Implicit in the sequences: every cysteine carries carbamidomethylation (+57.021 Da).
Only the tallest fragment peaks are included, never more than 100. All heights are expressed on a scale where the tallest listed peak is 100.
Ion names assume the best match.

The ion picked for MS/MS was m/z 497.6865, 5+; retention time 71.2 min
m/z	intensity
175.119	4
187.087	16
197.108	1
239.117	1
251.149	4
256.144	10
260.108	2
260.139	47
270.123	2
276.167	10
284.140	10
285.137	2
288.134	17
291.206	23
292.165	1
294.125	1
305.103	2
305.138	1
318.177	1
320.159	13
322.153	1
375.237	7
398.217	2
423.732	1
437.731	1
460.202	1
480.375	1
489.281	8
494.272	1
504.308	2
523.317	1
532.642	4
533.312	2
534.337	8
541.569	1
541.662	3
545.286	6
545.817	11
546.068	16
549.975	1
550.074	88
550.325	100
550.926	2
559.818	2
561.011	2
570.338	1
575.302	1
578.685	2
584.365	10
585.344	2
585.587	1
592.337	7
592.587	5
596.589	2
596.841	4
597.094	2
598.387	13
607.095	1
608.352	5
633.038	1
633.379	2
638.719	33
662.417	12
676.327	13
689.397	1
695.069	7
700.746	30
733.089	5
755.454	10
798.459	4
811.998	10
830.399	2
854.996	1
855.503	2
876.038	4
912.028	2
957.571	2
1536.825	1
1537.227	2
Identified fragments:
ion	m/z
y1	175.119
y2	276.167
y3	375.237
y4	489.281
y9++	534.337
y10++	598.387
y11++	662.417
y12++	755.454
y13++	811.998
y13+++	541.662
y14++	876.038
y14+++	584.365
y15++	957.571
y15+++	638.719
y16+++	700.746
y17+++	733.089
b2	288.134
y5-NH3	585.344
b2-H2O	270.123
a2	260.139
int PWYK	575.302
Suggested sequence: TWPWYKLWQKVRPLLNVTR
Estimated probability: 99%
Runners-up: none close
Mods: none
Error: +0.3 ppm
Explained intensity: 37%
Backbone bonds with an ion: 13 of 18
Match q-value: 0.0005
Protein: Myosin heavy chain, muscle (PSYICH_LOCUS1747, A0A9P0CBR1)
Protein positions: 823-841
Organism: Psylliodes chrysocephalus

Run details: The origin of the sample is Psylliodes chrysocephalus. The sample: material: whole body, adult females (pool of 4). Digested with trypsin. Acquisition: HCD on Q Exactive.